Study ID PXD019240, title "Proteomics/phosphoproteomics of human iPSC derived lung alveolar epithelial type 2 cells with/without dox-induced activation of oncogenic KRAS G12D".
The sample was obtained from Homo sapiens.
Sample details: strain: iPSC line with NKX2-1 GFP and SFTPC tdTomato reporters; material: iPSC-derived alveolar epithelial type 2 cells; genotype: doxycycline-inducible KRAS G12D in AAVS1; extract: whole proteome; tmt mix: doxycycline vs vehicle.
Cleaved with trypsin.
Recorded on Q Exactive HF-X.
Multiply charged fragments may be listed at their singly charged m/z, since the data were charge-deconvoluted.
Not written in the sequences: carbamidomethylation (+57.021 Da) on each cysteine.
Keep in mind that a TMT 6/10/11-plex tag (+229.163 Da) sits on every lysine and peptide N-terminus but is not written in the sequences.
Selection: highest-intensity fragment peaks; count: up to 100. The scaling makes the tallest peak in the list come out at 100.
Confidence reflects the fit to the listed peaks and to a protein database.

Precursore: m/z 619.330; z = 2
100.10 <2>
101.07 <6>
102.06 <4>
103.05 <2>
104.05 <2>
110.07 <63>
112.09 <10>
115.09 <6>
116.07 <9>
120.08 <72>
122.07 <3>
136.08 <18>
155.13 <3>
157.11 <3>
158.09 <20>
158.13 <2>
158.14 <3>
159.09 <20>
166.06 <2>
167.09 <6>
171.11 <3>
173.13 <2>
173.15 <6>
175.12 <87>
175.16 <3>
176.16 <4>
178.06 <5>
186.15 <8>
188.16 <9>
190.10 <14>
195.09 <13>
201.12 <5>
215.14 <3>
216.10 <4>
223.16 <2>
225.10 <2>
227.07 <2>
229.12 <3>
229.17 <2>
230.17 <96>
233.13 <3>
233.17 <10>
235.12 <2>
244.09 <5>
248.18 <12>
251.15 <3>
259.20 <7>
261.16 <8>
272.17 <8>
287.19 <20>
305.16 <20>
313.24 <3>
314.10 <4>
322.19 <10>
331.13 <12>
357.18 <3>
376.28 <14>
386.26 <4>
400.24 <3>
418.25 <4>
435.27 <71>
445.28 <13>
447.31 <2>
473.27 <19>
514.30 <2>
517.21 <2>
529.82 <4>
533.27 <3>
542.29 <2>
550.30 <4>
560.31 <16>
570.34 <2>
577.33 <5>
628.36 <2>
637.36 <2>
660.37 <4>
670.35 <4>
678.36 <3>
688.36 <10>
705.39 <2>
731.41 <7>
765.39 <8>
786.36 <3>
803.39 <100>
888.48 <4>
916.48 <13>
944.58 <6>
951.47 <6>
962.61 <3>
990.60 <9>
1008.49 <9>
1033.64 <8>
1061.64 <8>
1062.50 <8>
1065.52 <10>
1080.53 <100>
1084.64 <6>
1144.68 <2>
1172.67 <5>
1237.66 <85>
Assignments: {"y1": 175.12, "y2": 322.19, "y3": 435.27, "y4": 550.30, "y5": 678.36, "y6": 765.39, "y7": 951.47, "b1": 287.19, "b2": 473.27, "b3": 560.31, "b4": 688.36, "b5": 803.39, "b6": 916.48, "y1-H2O": 157.11, "y1-NH3": 158.09, "y2-NH3": 305.16, "y3-NH3": 418.25, "y4-NH3": 533.27, "b3-H2O": 542.29, "b4-H2O": 670.35, "b5-NH3": 786.36, "a1": 259.20, "a2": 445.28, "a4": 660.37, "a6": 888.48, "prec": 1237.66, "internal DL-CO": 201.12, "internal SQ": 216.10, "internal DL": 229.12, "internal LF-CO": 233.17, "internal QD": 244.09, "internal LF": 261.16, "internal SQD": 331.13, "internal QDL": 357.18, "internal WSQD": 517.21, "imm(Q)": 101.07, "imm(R-NH3)": 112.09, "imm(F)": 120.08, "imm(W)": 159.09, "intact tag": 230.17}
Plausible peptides:
1) GWSQDLFR, 0.99
Calculated mass: 1236.6454 Da
Protein match: NADH dehydrogenase [ubiquinone] 1 alpha subcomplex assembly factor 2 (NDUFAF2, Q8N183)
Residues: 2-9
Protein's organism: Homo sapiens
Observed mass: 1236.645 Da
Order not fixed by the main ion series: none